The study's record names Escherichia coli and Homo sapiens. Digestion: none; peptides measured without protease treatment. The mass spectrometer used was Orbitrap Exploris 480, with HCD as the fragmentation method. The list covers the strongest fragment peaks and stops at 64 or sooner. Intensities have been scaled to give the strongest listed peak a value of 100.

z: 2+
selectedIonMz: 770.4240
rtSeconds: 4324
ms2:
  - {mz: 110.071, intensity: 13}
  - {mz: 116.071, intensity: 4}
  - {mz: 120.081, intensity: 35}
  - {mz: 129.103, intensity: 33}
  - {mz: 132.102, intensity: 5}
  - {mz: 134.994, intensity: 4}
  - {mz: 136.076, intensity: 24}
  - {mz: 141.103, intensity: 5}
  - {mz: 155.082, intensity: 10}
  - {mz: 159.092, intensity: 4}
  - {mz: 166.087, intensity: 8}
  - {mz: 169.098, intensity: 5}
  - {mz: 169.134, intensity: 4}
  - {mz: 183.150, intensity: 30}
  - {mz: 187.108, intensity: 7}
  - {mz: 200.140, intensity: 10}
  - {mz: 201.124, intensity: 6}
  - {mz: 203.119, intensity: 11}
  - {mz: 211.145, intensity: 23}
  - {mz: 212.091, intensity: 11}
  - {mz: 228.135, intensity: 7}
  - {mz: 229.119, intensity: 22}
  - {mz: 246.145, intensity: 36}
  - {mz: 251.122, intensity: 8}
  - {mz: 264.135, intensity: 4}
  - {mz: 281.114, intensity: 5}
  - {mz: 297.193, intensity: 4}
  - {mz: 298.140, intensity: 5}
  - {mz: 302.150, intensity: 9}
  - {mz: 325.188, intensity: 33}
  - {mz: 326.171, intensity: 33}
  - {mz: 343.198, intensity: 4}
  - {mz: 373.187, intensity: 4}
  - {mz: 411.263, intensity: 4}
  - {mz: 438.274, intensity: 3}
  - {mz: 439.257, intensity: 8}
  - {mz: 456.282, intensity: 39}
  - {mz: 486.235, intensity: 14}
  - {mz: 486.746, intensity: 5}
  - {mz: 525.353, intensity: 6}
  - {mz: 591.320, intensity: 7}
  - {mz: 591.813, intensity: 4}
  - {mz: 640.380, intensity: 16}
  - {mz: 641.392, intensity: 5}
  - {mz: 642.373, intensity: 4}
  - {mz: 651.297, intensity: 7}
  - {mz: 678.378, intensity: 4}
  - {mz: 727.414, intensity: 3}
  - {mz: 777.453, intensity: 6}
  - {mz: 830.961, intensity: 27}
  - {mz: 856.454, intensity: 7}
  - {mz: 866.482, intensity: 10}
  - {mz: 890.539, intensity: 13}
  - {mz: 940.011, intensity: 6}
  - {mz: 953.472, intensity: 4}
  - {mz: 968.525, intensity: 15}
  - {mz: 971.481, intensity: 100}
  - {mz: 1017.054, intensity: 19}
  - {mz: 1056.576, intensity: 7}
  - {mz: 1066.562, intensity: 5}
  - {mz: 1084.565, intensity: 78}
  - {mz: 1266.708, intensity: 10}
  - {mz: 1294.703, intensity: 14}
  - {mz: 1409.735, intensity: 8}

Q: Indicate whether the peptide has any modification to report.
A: No reportable modification.

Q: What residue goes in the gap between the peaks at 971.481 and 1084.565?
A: The gap amounts to 113.084; the matching residue is leucine or isoleucine (L/I) at residue mass 113.084.

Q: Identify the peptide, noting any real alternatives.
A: IRGVVDSEDLPLNI (strong) / IRGVVDSEDIPLNL (very weak)
Mass alone cannot separate the I and L versions.

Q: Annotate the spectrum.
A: y1 at 132.102; int LP-CO at 183.150; int LP at 211.145; y2-H2O at 228.135; y2-NH3 at 229.119; y2 at 246.145; int PLN at 325.188; int DLP at 326.171; y4-H2O at 438.274; y4-NH3 at 439.257; y4 at 456.282; b5 at 525.353; b6 at 640.380; b7 at 727.414; b8 at 856.454; b9-H2O at 953.472; b9 at 971.481; a10 at 1056.576; b10-H2O at 1066.562; b10 at 1084.565; a12 at 1266.708; b12 at 1294.703; y13-NH3 at 1409.735